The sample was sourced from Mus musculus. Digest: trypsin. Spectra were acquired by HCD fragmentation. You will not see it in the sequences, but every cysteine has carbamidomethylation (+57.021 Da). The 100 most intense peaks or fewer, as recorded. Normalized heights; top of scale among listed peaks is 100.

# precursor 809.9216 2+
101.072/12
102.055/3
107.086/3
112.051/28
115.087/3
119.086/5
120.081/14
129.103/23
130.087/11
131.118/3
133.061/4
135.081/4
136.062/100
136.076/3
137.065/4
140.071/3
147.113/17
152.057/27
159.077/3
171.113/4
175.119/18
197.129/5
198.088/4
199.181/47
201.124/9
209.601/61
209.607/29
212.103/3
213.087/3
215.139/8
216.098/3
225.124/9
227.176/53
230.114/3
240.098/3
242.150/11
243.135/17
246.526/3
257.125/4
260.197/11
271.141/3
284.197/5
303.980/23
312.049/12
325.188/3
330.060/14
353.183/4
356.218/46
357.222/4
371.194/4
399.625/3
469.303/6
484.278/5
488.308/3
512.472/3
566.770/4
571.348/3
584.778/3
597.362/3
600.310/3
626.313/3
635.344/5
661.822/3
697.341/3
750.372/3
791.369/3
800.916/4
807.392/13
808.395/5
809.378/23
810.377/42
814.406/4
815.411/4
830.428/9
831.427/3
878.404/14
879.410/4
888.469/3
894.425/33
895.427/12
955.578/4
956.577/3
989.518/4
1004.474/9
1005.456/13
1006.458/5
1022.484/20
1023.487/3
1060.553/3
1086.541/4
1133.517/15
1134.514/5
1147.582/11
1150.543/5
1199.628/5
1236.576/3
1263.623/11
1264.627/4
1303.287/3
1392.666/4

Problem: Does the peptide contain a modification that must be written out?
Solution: Yes - oxidation on M10.

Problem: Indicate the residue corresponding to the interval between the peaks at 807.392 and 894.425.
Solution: The separation is 87.033, consistent with serine (S) at residue mass 87.032.

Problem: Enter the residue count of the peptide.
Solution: It contains 14 residues.

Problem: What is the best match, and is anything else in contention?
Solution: {"ILELQQSGDM(ox)DILK": 0.99}

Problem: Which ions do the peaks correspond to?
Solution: y1 (147.113), y2 (260.197), y4 (488.308), y5 (635.344), y6 (750.372), y7 (807.392), y8 (894.425), y9 (1022.484), y10 (1150.543), y11 (1263.623), y12 (1392.666), b2 (227.176), b3 (356.218), b4 (469.303), b5 (597.362), y1-H2O (129.103), y1-NH3 (130.087), y5-CH4SO (571.348), y8-CH4SO (830.428), y9-H2O (1004.474), y9-NH3 (1005.456), y10-CH4SO (1086.541), y10-NH3 (1133.517), y10-H2O++ (566.770), y11-CH4SO (1199.628), a2 (199.181), p-H2O++ (800.916), internal ELQ-H2O (353.183), internal ELQ (371.194), internal LELQ (484.278), immonium Q (101.072), immonium E (102.055), b3 13C (357.222), y7 13C (808.395), y8-CH4SO 13C (831.427), y8 13C (895.427), y9-NH3 13C (1006.458), y9 13C (1023.487), y10-NH3 13C (1134.514), y11 13C (1264.627)

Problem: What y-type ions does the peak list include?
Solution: y1, y2, y4, y5, y6, y7, y8, y9, y10, y11 and y12.